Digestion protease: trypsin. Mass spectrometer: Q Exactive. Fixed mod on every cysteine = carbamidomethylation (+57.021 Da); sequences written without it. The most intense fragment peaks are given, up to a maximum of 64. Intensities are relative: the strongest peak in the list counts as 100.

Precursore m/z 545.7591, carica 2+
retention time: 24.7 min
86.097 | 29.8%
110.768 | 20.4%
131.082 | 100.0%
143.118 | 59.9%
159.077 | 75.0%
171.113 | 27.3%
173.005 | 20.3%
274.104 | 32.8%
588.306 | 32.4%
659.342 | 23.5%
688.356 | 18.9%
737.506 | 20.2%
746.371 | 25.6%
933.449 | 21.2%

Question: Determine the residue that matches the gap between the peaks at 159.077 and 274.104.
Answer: Peak-to-peak difference 115.027; matches aspartate (D), residue mass 115.027.

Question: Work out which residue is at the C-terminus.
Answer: That is arginine (R).

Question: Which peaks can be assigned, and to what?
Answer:
588.306  y5+
659.342  y6+ +A
746.371  y7+ +S
159.077  b2+ +SA
274.104  b3+ +D
131.082  a2+

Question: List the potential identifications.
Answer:
1) SADASAEGVQR, probability 99%

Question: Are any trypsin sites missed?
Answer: Missed cleavages: none.